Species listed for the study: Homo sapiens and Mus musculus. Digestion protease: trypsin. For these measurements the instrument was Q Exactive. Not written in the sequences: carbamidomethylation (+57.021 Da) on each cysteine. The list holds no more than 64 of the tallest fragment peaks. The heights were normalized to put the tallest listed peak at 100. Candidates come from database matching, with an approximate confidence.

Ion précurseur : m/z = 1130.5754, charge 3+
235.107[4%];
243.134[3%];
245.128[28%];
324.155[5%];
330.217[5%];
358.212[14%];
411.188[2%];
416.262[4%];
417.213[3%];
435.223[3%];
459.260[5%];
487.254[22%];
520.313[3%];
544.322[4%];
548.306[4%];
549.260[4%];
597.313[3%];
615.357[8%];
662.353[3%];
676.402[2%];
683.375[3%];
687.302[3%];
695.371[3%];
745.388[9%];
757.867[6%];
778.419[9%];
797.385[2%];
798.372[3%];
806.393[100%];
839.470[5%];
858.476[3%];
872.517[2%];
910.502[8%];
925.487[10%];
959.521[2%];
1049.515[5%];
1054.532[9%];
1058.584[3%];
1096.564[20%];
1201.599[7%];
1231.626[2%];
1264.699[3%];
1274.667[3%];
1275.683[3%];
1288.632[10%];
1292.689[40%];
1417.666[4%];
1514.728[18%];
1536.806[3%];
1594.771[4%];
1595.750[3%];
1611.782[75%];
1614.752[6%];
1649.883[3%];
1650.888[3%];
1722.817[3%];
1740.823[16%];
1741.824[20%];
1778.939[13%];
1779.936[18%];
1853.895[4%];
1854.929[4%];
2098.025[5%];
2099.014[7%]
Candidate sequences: {"YASLLKYAGEPVPFIEPPESFEFYAQQLR": 0.99}
Modified residues: none
Chemical formula: C162H233N35O45
Precursor error: +0.7 ppm
Cleavages seen: 23 of 28
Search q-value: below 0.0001
Species: Homo sapiens
Order not shown by the fragments: Y1-A2, S3-L4, G9-E10, Q27-R29
Peak labels:
235.107[4%] b2+;
243.134[3%] int IE;
245.128[28%] int PF;
324.155[5%] int EPP;
330.217[5%] n/a;
358.212[14%] int PFI;
411.188[2%] int PPES;
416.262[4%] y3+;
417.213[3%] b4-H2O+;
435.223[3%] b4+;
459.260[5%] n/a;
487.254[22%] int PFIE;
520.313[3%] a5+;
544.322[4%] y4+;
548.306[4%] b5+;
549.260[4%] n/a;
597.313[3%] b11++;
615.357[8%] y5+;
662.353[3%] n/a;
676.402[2%] b6+;
683.375[3%] int PVPFIE;
687.302[3%] int PPESFE;
695.371[3%] b13++;
745.388[9%] n/a;
757.867[6%] y12++;
778.419[9%] y6+;
797.385[2%] y13-H2O++;
798.372[3%] n/a;
806.393[100%] y13++;
839.470[5%] b7+;
858.476[3%] n/a;
872.517[2%] n/a;
910.502[8%] b8+;
925.487[10%] y7+;
959.521[2%] n/a;
1049.515[5%] y17++;
1054.532[9%] y8+;
1058.584[3%] n/a;
1096.564[20%] b10+;
1201.599[7%] y9+;
1231.626[2%] n/a;
1264.699[3%] a12+;
1274.667[3%] b12-H2O+;
1275.683[3%] n/a;
1288.632[10%] y10+;
1292.689[40%] b12+;
1417.666[4%] y11+;
1514.728[18%] y12+;
1536.806[3%] b14+;
1594.771[4%] n/a;
1595.750[3%] n/a;
1611.782[75%] y13+;
1614.752[6%] n/a;
1649.883[3%] b15+;
1650.888[3%] b15+ isotope;
1722.817[3%] y14-H2O+;
1740.823[16%] y14+;
1741.824[20%] y14+ isotope;
1778.939[13%] b16+;
1779.936[18%] b16+ isotope;
1853.895[4%] y15+;
1854.929[4%] n/a;
2098.025[5%] y17+;
2099.014[7%] y17+ isotope